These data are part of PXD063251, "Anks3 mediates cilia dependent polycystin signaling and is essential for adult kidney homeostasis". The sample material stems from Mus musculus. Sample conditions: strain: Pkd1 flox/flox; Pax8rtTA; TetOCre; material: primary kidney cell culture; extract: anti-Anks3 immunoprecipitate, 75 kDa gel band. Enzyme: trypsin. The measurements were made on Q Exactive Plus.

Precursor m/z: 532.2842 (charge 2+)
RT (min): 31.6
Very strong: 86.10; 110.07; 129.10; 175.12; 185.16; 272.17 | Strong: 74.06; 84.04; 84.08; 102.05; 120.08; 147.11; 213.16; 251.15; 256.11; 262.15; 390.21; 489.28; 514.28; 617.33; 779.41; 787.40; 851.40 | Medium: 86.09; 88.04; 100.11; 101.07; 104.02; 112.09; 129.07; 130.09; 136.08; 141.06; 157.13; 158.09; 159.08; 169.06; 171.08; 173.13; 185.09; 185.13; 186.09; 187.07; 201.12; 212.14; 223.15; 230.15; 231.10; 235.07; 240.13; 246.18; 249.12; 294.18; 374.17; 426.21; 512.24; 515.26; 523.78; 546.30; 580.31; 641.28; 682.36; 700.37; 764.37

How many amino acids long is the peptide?
Number of residues: 9.

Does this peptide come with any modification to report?
Yes. Mods: oxidation on M4.

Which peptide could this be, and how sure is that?
VLSM[Oxidation]QVQSR
Certainty: 0.99
Runners-up: -

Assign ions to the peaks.
Q-NH3 immonium = 84.04, L/I immonium = 86.10, Q immonium = 101.07, R-NH3 immonium = 112.09, y1-NH3+ = 158.09, y1+ = 175.12, a2+ = 185.16, b2+ = 213.16, y2+ = 262.15, y6-NH3++ = 374.17, y3+ = 390.21, y7++ = 426.21, y4+ = 489.28, y5+ = 617.33, y6+ = 764.37, y7-CH4SO+ = 787.40, y7+ = 851.40

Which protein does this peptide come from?
Inactive serine protease PAMR1 (Pamr1, Q8BU25), residues 359 to 367.

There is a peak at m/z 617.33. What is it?
Ion: y5+. m/z: 617.33. Corresponds to the last 5 residues (QVQSR), charge 1+.

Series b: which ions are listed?
b2.

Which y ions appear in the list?
y1, y2, y3, y4, y5, y6 and y7.